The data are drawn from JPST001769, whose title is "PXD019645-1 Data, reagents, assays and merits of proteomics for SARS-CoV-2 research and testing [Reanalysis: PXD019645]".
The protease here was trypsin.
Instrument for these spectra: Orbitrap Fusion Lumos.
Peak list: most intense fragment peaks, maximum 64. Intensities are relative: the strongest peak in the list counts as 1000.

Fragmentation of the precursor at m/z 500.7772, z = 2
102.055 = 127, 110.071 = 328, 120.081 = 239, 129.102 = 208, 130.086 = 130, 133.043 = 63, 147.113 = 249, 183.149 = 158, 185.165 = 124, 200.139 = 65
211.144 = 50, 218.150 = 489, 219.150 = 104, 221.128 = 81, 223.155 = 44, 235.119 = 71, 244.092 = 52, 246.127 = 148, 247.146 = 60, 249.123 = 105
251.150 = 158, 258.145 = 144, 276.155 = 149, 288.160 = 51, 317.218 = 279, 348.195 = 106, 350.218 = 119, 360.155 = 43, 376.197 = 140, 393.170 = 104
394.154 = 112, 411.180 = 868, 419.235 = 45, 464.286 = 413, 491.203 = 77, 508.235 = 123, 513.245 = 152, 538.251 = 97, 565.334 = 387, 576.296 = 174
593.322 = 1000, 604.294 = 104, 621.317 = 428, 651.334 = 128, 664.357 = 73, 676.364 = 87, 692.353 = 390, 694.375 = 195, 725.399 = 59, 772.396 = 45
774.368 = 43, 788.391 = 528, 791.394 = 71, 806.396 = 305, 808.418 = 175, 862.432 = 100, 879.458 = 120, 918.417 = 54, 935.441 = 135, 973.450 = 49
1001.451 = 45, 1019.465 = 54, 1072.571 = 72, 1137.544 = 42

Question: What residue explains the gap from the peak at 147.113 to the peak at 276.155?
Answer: gap=129.042; residue=glutamate (E); residue mass=129.043

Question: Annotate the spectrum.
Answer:
102.055 → imm E
110.071 → imm H
120.081 → imm F
129.102 → y1-H2O
130.086 → y1-NH3
147.113 → y1
185.165 → a2
258.145 → y2-H2O
276.155 → y2
350.218 → b3
513.245 → internal-HLFD
538.251 → y4
651.334 → y5
725.399 → b6
788.391 → y6

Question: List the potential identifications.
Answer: VIHLFDEK (confidence 0.99)

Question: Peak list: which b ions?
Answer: b3 and b6.